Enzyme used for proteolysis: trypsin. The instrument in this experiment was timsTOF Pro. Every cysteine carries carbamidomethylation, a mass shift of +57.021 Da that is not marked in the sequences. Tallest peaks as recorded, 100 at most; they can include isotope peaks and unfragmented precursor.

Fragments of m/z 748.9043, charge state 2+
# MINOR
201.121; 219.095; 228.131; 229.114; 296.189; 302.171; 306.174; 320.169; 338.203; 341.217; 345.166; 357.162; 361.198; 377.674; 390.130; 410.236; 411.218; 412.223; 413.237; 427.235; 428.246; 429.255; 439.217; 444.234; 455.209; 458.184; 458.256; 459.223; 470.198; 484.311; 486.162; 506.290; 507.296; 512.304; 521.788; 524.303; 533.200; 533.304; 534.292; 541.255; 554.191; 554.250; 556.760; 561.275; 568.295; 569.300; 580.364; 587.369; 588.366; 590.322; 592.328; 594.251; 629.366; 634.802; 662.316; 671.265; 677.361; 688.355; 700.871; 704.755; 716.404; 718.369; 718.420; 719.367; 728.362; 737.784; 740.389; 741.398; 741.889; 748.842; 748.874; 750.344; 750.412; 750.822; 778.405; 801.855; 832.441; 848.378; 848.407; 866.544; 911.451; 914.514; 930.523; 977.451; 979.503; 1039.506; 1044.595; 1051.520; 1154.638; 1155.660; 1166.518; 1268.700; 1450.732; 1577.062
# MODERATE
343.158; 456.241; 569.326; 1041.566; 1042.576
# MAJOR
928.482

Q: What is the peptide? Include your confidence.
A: DLNLIPDEILWR
How sure: 99%

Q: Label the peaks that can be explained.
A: 201.121 a2, 228.131 int LN, 229.114 b2, 341.217 int LNL, 343.158 b3, 361.198 y2, 428.246 a4, 439.217 b4-17, 455.209 int IPDE, 456.241 b4, 568.295 int PDEIL, 569.326 b5, 716.404 y5, 740.389 parent-17(2+), 911.451 y7-17, 928.482 y7, 1041.566 y8, 1042.576 y8+i, 1154.638 y9, 1268.700 y10

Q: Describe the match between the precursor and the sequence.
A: From the calculated m/z, 748.9090, an error of -6.3 ppm follows.

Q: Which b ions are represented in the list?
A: b2, b3, b4 and b5.